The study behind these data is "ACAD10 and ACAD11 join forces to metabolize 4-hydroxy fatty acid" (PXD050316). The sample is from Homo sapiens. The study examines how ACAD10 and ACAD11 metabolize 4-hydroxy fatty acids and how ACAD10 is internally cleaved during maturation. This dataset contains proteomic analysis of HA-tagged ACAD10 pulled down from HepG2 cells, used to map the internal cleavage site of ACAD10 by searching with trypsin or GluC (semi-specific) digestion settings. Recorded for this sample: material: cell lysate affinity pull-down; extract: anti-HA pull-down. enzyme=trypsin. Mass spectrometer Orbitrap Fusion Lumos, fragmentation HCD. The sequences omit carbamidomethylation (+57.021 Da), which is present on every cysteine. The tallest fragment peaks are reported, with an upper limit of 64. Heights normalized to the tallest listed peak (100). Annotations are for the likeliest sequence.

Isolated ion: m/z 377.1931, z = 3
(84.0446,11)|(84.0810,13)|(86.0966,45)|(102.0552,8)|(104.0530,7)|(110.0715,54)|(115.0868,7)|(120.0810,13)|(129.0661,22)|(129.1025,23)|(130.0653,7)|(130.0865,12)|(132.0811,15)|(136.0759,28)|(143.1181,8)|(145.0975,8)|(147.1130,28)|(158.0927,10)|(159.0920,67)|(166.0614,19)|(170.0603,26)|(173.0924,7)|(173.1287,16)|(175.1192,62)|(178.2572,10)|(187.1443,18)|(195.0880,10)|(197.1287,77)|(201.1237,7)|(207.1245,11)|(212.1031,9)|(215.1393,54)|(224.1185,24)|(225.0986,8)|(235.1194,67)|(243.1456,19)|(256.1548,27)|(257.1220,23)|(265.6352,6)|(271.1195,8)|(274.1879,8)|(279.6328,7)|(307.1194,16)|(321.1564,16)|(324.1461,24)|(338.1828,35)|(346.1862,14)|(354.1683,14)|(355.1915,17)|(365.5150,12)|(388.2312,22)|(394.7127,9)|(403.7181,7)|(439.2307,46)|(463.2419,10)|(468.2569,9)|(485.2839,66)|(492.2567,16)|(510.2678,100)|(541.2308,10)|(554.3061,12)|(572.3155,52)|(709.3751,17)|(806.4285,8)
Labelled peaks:
110.0715 → H immonium
158.0927 → y1-17
159.0920 → W immonium
175.1192 → y1
243.1456 → y4^2+
274.1879 → y2
279.6328 → b4^2+
324.1461 → b2
346.1862 → y6-18^2+
355.1915 → y6^2+
388.2312 → y3
394.7127 → y7-18^2+
403.7181 → y7^2+
463.2419 → y8-18^2+
468.2569 → y4-17
485.2839 → y4
554.3061 → y5-18
572.3155 → y5
709.3751 → y6
806.4285 → y7
Top candidate: WHPHSPNVR (prob. 99%)
Molecular formula: C51H72N18O12
Theoretical neutral mass: 1128.5577 Da
Backbone bonds with an ion: 7 of 8
Species: Homo sapiens
Measured neutral mass: 1128.557 Da
Order taken from the database: W1-H2